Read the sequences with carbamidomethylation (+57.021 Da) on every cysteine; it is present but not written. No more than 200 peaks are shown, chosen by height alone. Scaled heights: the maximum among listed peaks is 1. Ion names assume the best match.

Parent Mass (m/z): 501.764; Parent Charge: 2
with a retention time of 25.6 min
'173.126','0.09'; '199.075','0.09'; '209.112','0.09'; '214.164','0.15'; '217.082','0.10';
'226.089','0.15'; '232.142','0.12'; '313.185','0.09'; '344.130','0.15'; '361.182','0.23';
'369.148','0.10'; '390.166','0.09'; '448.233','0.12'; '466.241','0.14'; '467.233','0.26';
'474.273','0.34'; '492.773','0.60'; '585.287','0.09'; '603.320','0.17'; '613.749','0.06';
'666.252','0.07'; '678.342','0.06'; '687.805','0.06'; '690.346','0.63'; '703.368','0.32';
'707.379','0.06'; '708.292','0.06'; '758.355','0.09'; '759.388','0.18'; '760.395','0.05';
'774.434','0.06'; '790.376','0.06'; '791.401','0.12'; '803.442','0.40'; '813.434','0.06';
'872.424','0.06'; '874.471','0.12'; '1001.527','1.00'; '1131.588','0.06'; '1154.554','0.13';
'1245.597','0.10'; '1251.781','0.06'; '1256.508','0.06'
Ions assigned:
y2: 232.142
b3: 313.185
y3: 361.182
y4: 474.273
y5: 603.320
y6: 690.346
y7: 803.442
y8: 874.471
Sequence: QALSEIEGR, very high
Backbone bonds with an ion: 7 of 8
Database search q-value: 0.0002
Order not fixed by the main ion series: G8-R9

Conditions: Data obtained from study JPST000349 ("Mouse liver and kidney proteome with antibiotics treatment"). Sampled organism(s): Mus musculus. Proteolysis: trypsin. The instrument in this experiment was TripleTOF 5600.